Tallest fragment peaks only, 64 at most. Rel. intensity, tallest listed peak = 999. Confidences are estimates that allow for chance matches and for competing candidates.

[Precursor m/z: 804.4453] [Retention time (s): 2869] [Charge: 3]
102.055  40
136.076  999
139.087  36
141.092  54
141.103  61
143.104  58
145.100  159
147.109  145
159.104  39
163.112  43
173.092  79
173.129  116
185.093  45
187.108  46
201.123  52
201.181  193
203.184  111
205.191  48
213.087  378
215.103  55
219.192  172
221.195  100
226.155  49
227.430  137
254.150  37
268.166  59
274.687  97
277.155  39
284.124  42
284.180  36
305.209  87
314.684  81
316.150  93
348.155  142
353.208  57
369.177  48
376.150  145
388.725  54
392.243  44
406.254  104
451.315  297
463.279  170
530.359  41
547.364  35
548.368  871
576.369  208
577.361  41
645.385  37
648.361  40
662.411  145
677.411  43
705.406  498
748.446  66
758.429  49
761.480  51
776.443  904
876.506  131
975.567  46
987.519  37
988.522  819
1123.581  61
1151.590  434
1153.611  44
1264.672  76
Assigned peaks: y1 = 451.315, y2 = 548.368, y2++ = 274.687, y3 = 662.411, y4 = 761.480, y5 = 876.506, y6 = 975.567, b1 = 406.254, b2 = 463.279, b3 = 576.369, b4 = 705.406, b5 = 776.443, b7 = 988.522, b8 = 1151.590, b9 = 1264.672, y2-H2O = 530.359, y3-NH3 = 645.385, b5-H2O = 758.429, a4 = 677.411, a5 = 748.446, int(AT) = 173.092, int(TV-CO) = 173.129, int(PD-CO) = 185.093, int(VD-CO) = 187.108, int(TV) = 201.123, int(PD) = 213.087, int(VD) = 215.103, int(YL) = 277.155, int(APD) = 284.124, int(TVD) = 316.150, int(PDY) = 376.150, imm E = 102.055, imm Y = 136.076, cleaved tag = 305.209
Interpretation: [iTRAQ8plex]-TGIEAPDYLATVDVNPK[iTRAQ8plex] (confident, 99%)
Modifications: an iTRAQ 8-plex tag on the N-terminus and an iTRAQ 8-plex tag on K17; Elemental formula: C94[13C]14H175N25[15N]2O34; Calculated monoisotopic mass: 2410.3205 Da; Error: -2.7 ppm; Matched intensity: 77%; Bond coverage: 14 of 16; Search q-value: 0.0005; Precursor neutral mass: 2410.314 Da; Termini: one end was not made by the enzyme

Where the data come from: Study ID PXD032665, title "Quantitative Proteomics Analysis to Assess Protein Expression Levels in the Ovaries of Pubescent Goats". The sample under study is from Capra hircus. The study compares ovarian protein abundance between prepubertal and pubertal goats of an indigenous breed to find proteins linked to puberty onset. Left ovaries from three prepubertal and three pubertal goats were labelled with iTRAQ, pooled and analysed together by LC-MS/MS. The sample: strain: Anhui white goat; material: ovary; itraq mix: prepubertal and pubertal ovaries. Protease used: trypsin. Run on Q Exactive HF.